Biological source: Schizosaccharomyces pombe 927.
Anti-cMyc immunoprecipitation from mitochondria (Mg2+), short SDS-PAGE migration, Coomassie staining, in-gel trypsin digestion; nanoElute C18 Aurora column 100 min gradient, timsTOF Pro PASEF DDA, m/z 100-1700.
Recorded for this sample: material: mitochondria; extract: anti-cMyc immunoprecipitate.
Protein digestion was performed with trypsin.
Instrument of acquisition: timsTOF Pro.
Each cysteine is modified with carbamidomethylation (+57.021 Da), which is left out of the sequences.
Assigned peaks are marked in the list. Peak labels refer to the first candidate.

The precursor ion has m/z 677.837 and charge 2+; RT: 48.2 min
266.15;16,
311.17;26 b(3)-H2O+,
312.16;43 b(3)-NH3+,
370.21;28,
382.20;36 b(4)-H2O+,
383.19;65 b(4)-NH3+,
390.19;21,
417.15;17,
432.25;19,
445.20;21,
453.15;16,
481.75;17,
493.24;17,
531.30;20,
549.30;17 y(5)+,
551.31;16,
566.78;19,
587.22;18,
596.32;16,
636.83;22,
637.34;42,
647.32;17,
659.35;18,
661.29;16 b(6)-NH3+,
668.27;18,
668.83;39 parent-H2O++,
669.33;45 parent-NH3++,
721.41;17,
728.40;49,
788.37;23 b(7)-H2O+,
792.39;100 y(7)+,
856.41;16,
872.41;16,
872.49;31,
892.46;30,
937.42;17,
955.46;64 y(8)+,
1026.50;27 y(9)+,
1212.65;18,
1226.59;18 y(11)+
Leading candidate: QSLAYDQM(ox)IAAK, 90%
Modified residues: oxidation on M8
Explained intensity: 48%
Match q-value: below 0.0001
Measured neutral mass: 1353.659 Da
Residues the ladder does not order: S2-L3, D6-Q7, M8-K12